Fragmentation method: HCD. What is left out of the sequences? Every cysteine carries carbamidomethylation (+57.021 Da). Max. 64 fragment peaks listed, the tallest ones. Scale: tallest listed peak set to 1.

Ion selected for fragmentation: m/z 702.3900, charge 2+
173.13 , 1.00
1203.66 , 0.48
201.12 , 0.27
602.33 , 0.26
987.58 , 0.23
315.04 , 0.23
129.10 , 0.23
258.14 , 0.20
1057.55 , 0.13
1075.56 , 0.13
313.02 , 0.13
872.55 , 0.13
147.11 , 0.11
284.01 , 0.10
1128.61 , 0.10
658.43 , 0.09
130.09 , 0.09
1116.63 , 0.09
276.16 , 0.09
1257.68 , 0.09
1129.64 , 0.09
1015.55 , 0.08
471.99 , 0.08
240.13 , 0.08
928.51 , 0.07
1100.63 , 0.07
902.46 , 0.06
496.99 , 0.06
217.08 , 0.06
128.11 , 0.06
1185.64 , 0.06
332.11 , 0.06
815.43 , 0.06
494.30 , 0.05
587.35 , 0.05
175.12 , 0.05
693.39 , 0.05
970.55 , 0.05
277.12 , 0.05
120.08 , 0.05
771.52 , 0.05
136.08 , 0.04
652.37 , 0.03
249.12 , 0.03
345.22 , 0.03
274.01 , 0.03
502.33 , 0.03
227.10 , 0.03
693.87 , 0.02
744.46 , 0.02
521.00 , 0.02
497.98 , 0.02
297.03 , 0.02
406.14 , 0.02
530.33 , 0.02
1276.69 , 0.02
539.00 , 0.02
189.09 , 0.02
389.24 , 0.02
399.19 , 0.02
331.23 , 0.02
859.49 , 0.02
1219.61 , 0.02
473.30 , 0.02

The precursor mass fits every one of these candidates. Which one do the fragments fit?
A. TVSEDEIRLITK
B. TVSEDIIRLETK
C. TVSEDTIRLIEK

Choice C, TVSEDTIRLIEK. Matched b and y ions by option: 9 for A, 9 for B and 17 for C.

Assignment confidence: 0.99
Fragment assignments: 129.10 is y_1-H2O, 130.09 is y_1-NH3, 147.11 is y_1, 173.13 is a_2, 189.09 is int. SE-CO, 201.12 is b_2, 217.08 is int. SE, 258.14 is y_2-H2O, 276.16 is y_2, 332.11 is int. SED, 389.24 is y_3, 399.19 is b_4-H2O, 494.30 is y_8++, 502.33 is y_4, 602.33 is y_10++, 658.43 is y_5, 693.39 is precursor-H2O++, 693.87 is precursor-NH3++, 771.52 is y_6, 872.55 is y_7, 902.46 is b_8, 970.55 is y_8-NH3, 987.58 is y_8, 1015.55 is b_9, 1100.63 is a_10, 1116.63 is y_9, 1128.61 is b_10, 1185.64 is y_10-H2O, 1203.66 is y_10, 1257.68 is b_11